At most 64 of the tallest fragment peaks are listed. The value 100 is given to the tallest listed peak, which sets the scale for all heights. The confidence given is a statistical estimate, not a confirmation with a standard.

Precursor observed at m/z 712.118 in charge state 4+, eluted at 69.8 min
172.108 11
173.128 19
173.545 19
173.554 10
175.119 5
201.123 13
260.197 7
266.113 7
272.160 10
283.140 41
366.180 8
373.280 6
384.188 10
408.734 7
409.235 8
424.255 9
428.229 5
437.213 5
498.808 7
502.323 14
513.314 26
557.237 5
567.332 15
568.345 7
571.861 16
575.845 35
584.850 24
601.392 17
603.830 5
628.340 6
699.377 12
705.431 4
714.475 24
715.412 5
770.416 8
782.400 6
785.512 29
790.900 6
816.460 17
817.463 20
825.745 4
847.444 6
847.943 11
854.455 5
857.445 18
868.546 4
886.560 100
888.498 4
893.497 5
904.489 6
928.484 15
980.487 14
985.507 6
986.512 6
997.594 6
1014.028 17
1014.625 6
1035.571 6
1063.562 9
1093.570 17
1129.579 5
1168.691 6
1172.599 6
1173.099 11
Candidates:
1) SLAVMSMVGYILGLGDRHPSNLMLDR (good, 90%)
Calculated monoisotopic mass: 2844.4449 Da | Intensity explained: 15% | Backbone bonds with an ion: 10 of 25 | Species: Mus musculus | Residues whose order the peaks leave open: S1-L2, S6-M7, Y10-I11, G13-D25
Annotation: 175.119 -> y1 | 790.900 -> y14++ | 847.444 -> y15++ | 985.507 -> y17++ | 1014.028 -> y18++ | 1063.562 -> y19++ | 1172.599 -> y21++ | 825.745 -> y22+++ | 201.123 -> b2 | 272.160 -> b3 | 173.128 -> a2 | 847.943 -> y15++ isotope | 1173.099 -> y21++ isotope

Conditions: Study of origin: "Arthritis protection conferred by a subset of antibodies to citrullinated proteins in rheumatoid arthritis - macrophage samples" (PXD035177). Sample source (organism): Mus musculus. The sample: material: macrophage protein extract; treatment: LPS stimulation overnight; dose: 500 ng/ml LPS; extract: immunoprecipitation with biotinylated monoclonal antibody. Proteolysis: trypsin. Mass spectrometer: Orbitrap Fusion Lumos. Fragmentation method: HCD.